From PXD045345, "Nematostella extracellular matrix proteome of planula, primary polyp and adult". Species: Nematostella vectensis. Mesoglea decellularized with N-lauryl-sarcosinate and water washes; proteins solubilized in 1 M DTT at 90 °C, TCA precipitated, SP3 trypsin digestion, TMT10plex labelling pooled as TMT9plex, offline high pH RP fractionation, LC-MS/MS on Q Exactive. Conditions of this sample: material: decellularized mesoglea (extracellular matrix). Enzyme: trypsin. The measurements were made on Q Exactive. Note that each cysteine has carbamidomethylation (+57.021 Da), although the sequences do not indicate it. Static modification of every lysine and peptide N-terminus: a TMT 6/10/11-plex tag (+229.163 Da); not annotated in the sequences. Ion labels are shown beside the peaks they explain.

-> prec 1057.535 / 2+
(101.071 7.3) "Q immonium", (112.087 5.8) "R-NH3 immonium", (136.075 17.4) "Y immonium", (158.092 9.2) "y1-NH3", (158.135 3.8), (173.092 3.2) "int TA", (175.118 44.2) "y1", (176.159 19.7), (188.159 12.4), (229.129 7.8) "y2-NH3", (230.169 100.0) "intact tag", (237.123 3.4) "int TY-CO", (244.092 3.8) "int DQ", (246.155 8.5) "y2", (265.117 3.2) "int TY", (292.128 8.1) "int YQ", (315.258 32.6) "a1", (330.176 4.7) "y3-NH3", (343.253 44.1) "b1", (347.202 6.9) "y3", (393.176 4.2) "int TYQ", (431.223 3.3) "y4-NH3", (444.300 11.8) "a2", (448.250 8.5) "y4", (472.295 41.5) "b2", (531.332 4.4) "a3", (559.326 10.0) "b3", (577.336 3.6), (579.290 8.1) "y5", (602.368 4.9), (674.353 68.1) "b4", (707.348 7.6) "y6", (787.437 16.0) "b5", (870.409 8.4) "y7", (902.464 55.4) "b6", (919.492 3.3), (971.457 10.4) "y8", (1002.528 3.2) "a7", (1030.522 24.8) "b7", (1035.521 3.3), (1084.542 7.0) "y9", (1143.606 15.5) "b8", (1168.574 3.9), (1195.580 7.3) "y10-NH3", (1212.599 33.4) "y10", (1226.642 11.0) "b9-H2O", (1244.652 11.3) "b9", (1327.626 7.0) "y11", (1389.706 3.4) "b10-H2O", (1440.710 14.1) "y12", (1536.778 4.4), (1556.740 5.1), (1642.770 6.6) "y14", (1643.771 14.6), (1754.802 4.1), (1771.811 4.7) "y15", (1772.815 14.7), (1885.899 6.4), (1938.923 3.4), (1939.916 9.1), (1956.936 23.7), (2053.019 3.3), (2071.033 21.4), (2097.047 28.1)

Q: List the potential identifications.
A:
1. LESDLDQLTYQMTTAR (prob. 99%)